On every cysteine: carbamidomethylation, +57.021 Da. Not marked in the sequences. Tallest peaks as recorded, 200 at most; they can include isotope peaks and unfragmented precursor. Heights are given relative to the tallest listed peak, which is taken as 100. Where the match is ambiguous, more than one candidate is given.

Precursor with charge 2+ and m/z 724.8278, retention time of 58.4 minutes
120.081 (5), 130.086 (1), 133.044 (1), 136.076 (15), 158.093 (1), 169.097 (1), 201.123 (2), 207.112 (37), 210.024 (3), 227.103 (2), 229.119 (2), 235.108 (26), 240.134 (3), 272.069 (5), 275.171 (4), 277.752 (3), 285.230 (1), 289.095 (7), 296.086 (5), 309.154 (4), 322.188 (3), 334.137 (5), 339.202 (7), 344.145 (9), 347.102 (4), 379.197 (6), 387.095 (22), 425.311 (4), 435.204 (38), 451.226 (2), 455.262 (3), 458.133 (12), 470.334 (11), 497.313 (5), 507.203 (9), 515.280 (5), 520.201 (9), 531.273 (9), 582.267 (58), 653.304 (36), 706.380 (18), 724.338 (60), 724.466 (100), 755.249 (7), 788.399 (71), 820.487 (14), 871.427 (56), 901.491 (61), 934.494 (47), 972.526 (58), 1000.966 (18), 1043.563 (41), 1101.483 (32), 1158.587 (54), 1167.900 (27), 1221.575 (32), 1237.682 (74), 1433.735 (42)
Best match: AYLDDFAAFCQK
Est. probability: 0.99
Other candidates: none found
Modifications: only the fixed ones | Molecular formula: C66H93N15O20S | Calculated monoisotopic mass: 1447.6442 Da | Precursor error: -2.2 ppm | Matched intensity: 28% | Cleavages seen: 7 of 11 | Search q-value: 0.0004 | From protein: V-type proton ATPase subunit (CHLRE_03g176250v5, A8IDY0) | Residues: 188-199 | Taxon: Chlamydomonas reinhardtii | Observed mass: 1447.641 Da
Assigned peaks: 582.267 (y4), 871.427 (y7), 435.204 (y3), 207.112 (a2), 653.304 (y5), 1101.483 (y9), 235.108 (b2), 136.076 (imm Y), 507.203 (int AFCQ), 344.145 (int LDD), 334.137 (int DFA), 120.081 (imm F), 275.171 (y2), 130.086 (y1-17), 133.044 (imm C(cam))
Likely co-fragmented peptide: ECDAALAWLNER, charge 2, m/z 724.34; its peaks: 788.399 (y6), 901.491 (y7), 972.526 (y8), 1043.563 (y9), 1158.587 (y10)

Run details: Sample species: Chlamydomonas reinhardtii. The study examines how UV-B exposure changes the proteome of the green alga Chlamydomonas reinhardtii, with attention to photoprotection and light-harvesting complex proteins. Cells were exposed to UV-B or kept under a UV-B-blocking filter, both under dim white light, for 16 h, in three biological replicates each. Experimental condition: material: cells, membrane-enriched pellet; treatment: UV-B; time: 16 h; medium: High Salt Medium. Proteolytic enzyme: trypsin. Spectrometer: Q Exactive HF.